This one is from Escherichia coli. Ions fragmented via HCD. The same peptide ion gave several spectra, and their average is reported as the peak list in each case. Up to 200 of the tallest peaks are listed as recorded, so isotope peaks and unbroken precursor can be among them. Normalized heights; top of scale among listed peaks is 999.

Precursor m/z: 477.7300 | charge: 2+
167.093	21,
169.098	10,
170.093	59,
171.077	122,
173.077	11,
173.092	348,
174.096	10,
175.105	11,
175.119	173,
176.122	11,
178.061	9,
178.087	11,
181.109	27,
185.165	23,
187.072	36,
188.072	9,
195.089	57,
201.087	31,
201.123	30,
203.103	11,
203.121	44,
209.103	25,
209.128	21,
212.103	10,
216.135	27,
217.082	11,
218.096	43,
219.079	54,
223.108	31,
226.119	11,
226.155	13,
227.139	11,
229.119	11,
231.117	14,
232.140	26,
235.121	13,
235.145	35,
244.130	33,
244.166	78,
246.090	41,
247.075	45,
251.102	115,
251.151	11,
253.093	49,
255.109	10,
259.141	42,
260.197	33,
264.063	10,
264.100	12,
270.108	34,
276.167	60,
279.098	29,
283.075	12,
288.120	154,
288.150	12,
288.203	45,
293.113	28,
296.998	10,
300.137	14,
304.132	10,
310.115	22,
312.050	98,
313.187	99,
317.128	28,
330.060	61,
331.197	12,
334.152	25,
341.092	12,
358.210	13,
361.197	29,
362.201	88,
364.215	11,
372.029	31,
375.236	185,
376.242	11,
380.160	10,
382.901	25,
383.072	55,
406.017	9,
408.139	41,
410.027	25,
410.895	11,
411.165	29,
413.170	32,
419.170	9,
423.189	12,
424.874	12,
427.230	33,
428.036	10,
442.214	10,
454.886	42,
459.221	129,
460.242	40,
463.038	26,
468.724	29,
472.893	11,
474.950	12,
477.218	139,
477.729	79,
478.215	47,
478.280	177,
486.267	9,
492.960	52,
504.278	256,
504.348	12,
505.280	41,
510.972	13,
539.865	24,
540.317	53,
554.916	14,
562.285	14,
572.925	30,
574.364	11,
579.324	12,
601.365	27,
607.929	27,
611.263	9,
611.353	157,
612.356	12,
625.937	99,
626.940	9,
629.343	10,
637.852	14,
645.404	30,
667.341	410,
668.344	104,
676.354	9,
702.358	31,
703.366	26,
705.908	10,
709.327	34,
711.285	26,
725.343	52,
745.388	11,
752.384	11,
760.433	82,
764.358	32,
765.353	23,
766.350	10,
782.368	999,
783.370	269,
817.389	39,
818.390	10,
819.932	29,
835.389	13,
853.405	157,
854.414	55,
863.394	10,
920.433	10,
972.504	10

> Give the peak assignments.
m/z 175.119: y1 +R
m/z 276.167: y2 +T
m/z 375.236: y3 +V
m/z 504.278: y4 +E
m/z 667.341: y5 +Y
m/z 782.368: y6 +D
m/z 853.405: y7 +A
m/z 173.092: b2 +TA
m/z 288.120: b3 +D
m/z 259.141: y2-NH3
m/z 358.210: y3-NH3
m/z 486.267: y4-H2O
m/z 244.130: y4-NH3^2+
m/z 764.358: y6-H2O
m/z 835.389: y7-H2O
m/z 270.108: b3-H2O
m/z 468.724: precursor-H2O^2+
m/z 477.729: precursor^2+
m/z 187.072: AD internal
m/z 201.123: VT internal
m/z 229.119: EV internal
m/z 251.102: DY-CO internal
m/z 279.098: DY internal
m/z 293.113: YE internal
m/z 408.139: DYE internal
m/z 174.096: b2 isotope
m/z 176.122: y1 isotope
m/z 188.072: AD internal isotope
m/z 376.242: y3 isotope
m/z 505.280: y4 isotope
m/z 668.344: y5 isotope
m/z 765.353: y6-H2O isotope
m/z 766.350: y6-H2O 2nd isotope
m/z 783.370: y6 isotope
m/z 854.414: y7 isotope

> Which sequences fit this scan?
TADYEVTR
Assignment confidence: 0.99

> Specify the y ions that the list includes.
y1, y2, y3, y4, y5, y6 and y7.

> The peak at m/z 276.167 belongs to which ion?
For m/z 276.167, the assignment is y2: the last 2 residues (TR), charge 1+.

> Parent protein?
Modulator of FtsH protease HflC (hflC, P0ABC3), residues 252 to 259.

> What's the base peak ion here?
mz=782.368; ion=y6; description=the last 6 residues (DYEVTR), charge 1+